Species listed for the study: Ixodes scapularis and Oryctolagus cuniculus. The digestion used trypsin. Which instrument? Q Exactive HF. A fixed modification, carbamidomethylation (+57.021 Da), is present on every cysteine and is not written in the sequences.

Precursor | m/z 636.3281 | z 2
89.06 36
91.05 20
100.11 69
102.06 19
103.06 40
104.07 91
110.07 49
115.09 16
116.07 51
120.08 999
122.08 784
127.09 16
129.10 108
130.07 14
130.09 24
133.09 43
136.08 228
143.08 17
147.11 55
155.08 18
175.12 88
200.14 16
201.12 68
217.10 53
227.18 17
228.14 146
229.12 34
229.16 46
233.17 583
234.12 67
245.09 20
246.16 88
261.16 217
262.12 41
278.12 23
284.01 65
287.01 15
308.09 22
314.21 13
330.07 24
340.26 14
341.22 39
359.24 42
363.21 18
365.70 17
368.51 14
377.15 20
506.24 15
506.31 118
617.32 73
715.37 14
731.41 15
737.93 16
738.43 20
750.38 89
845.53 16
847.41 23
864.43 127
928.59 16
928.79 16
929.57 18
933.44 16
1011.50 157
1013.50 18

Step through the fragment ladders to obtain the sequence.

A precursor at m/z 636.3281 with charge 2+ means a neutral mass of 1270.642 Da.

y ladder as read from the C-terminus, with water plus a proton (19.018) as the base:
y1 175.12: +156.10 = R
y2 246.16: +71.04 = A
y3 359.24: +113.08 = L/I
y4 506.31: +147.07 = F
y6 750.38: +244.07 = a gap (could be D + E, or M(+15.99) + P, in either order)
y7 864.43: +114.05 = N
y8 1011.50: +147.07 = F
Subtracting the last y ion from MH+: 260.15 = a gap (could be F + L/I, in either order)

What the steps support is [260.15 Da]FN[244.07 Da]FLAR; they leave the rest open. Read L as L or I.

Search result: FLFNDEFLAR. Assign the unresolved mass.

The gap of 260.15 is FL, calculated 260.152.
The gap of 244.07 is DE, calculated 244.070.
Peptide mass: 1270.635 Da (calculated).

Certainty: near certain
Fragment assignments: [(102.06, "imm E"), (120.08, "imm F"), (175.12, "y1"), (233.17, "a2"), (234.12, "int FN-28"), (246.16, "y2"), (261.16, "b2"), (262.12, "int FN"), (359.24, "y3"), (377.15, "int FND"), (506.31, "y4"), (750.38, "y6"), (847.41, "y7-17"), (864.43, "y7"), (1011.50, "y8")]